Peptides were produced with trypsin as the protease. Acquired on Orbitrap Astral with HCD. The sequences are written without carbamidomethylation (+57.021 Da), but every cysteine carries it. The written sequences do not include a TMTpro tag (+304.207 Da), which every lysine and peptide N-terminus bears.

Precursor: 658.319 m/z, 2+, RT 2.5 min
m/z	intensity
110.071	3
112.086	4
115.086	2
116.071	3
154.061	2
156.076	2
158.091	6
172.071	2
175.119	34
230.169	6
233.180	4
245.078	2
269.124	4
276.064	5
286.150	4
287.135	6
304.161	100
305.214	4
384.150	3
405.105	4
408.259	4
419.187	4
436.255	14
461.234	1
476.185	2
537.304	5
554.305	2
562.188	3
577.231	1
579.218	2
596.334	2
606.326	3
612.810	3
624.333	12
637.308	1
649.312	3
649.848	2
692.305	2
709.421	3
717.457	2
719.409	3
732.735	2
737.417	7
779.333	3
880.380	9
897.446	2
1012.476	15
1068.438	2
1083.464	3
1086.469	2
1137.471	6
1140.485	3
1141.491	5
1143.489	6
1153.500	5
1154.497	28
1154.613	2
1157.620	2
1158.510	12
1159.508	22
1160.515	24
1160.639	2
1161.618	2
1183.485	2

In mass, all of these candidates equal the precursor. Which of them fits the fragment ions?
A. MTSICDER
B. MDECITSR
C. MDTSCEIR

A fits best.

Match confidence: firm
Marked peaks: 304.161 = y2+ | 175.119 = y1+ | 1012.476 = b6+ | 436.255 = b1+ | 624.333 = b3+ | 880.380 = y7+ | 737.417 = b4+ | 287.135 = y2-NH3+ | 158.091 = y1-NH3+ | 276.064 = int CD | 537.304 = b2+ | 305.214 = tag ion | 286.150 = y2-H2O+ | 112.086 = Imm-R-NH3 | 405.105 = int CDE | 408.259 = a1+ | 419.187 = y3+ | 779.333 = y6+ | 719.409 = b4-H2O+ | 649.312 = precursor-H2O++ | 606.326 = b3-H2O+ | 562.188 = y4-NH3+ | 709.421 = a4+ | 692.305 = y5+ | 579.218 = y4+ | 897.446 = b5+ | 245.078 = int DE | 596.334 = a3+